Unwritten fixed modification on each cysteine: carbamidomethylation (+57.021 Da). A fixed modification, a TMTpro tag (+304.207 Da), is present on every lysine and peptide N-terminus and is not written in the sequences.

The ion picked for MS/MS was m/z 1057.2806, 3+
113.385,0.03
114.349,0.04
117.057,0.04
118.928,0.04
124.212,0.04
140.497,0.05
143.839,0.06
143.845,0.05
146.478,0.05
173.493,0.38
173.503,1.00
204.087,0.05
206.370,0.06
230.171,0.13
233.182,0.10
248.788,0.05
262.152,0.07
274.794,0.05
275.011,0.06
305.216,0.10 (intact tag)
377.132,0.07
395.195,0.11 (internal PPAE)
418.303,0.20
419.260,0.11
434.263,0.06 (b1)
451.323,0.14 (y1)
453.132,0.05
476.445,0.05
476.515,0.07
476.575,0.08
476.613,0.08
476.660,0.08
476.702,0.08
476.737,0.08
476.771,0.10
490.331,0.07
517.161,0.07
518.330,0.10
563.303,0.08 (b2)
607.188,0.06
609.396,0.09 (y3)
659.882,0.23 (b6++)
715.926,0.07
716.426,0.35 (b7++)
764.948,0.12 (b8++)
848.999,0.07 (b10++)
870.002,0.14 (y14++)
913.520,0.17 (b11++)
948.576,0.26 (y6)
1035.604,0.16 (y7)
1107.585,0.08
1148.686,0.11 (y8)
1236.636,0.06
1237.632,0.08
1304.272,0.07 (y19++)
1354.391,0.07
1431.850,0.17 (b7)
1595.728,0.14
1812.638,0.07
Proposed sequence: EEPPKELPPAEPVLSPLEGTK
Match confidence: confident
Mods: only the fixed ones | Elemental formula: C126[13C]21H240N26[15N]6O43 | Precursor error: +3.0 ppm | Matched intensity: 36% | Cleavages seen: 12 of 20 | Protein match: Polymerase delta-interacting protein 3 (Poldip3, Q8BG81) | Location: 261-281 | Organism: Mus musculus | Measured neutral mass: 3168.820 Da | Residues the ladder does not order: P3-E6, P9-A10, P12-V13, P16-E18, G19-T20

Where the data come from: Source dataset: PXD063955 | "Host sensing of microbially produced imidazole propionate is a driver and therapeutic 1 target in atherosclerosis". Species sampled: Mus musculus. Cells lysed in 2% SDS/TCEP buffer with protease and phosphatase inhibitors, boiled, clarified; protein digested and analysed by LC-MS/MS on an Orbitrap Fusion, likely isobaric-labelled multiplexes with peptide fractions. The digestion used trypsin. Data were collected with HCD fragmentation on Orbitrap Fusion.